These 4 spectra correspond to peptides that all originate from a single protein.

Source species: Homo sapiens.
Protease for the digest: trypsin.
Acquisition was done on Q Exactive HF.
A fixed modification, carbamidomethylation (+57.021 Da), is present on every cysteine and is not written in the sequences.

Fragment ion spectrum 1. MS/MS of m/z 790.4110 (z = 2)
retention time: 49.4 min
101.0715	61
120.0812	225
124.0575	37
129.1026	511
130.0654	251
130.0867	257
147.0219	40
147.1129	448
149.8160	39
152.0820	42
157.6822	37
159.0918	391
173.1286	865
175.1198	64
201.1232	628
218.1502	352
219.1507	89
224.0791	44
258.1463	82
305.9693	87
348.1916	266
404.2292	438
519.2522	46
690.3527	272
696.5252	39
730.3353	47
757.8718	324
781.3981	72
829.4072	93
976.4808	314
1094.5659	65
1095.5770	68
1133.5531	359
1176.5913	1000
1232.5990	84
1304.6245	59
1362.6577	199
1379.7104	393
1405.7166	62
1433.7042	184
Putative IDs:
1. TVFVSERELDWAK - secure
What each peak is: 1176.5913 [b10], 173.1286 [a2], 201.1232 [b2], 129.1026 [y1-H2O], 147.1129 [y1], 404.2292 [y3], 159.0918 [Imm-W], 1133.5531 [y9], 218.1502 [y2], 690.3527 [y11²⁺], 348.1916 [b3], 130.0867 [y1-NH3], 120.0812 [Imm-F], 1362.6577 [b11], 1433.7042 [b12], 781.3981 [parent-H2O²⁺], 1405.7166 [a12], 519.2522 [y4]

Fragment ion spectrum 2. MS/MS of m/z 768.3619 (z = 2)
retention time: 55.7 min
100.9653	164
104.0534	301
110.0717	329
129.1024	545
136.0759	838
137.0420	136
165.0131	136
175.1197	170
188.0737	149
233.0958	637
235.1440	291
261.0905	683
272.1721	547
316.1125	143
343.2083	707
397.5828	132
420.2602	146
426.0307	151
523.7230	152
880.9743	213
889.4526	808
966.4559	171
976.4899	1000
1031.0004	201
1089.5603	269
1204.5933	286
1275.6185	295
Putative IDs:
1. MEADLSGFNIDAPR - secure
What each peak is: 976.4899 [y9], 889.4526 [y8], 343.2083 [y3], 261.0905 [b2], 233.0958 [a2], 272.1721 [y2], 104.0534 [Imm-M], 1275.6185 [y12], 1204.5933 [y11], 1089.5603 [y10], 175.1197 [y1], 316.1125 [int EAD]

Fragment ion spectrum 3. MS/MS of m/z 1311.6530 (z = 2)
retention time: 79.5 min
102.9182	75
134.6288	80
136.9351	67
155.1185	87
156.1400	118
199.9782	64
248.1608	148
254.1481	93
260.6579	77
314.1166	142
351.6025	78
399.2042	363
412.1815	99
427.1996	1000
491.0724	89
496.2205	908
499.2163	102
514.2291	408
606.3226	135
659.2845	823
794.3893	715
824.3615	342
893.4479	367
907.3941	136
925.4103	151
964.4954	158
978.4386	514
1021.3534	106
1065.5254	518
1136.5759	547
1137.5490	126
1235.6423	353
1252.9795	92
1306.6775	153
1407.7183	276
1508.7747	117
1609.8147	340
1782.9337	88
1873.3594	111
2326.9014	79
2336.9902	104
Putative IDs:
1. QMALSYFTATTTAVATAVGMNMLTK - secure
What each peak is: 427.1996 [b4-NH3], 794.3893 [y7], 1136.5759 [y11], 1065.5254 [y10], 514.2291 [b5-NH3], 893.4479 [y8], 1235.6423 [y12], 824.3615 [b7-NH3], 1609.8147 [y16], 1407.7183 [y14], 964.4954 [y9], 1306.6775 [y13], 925.4103 [b8-NH3], 248.1608 [y2], 314.1166 [b3-NH3], 606.3226 [y5], 1508.7747 [y15], 499.2163 [int SYFT], 412.1815 [int YFT]

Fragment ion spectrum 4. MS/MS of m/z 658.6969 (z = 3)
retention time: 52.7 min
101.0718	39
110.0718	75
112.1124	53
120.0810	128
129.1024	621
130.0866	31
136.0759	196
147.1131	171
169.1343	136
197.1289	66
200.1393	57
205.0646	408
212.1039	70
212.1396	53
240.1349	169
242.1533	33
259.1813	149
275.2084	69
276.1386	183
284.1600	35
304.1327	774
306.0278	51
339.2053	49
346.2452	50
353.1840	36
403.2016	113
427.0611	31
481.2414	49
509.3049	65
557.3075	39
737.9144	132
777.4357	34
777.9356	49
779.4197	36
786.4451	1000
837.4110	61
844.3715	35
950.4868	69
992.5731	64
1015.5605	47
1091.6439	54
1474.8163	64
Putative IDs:
1. M(ox)GVVPPGTQVEQLLYAKK - secure
What each peak is: 786.4451 [y14²⁺], 304.1327 [b3], 129.1024 [y1-H2O], 205.0646 [b2], 136.0759 [Imm-Y], 276.1386 [a3], 147.1131 [y1], 240.1349 [b3-CH4SO], 169.1343 [int VP-CO], 737.9144 [y13²⁺], 403.2016 [b4], 275.2084 [y2], 197.1289 [int VP], 509.3049 [y4], 1474.8163 [y13], 992.5731 [y8], 200.1393 [int AK], 1091.6439 [y9], 346.2452 [y3], 777.9356 [y14-NH3²⁺], 481.2414 [int PPGTQ], 339.2053 [b4-CH4SO], 101.0718 [Imm-Q], 353.1840 [int PPGT], 777.4357 [y14-H2O²⁺], 130.0866 [y1-NH3]

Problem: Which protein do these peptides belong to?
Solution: Sideroflexin-2 (SFXN2, Q96NB2).

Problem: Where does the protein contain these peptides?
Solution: MEADLSGFNIDAPR (1-14), TVFVSERELDWAK (35-47), MGVVPPGTQVEQLLYAKK (55-72), QMALSYFTATTTAVATAVGMNMLTK (145-169).

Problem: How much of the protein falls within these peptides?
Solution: Sequence coverage is 22% (70 of 322 residues).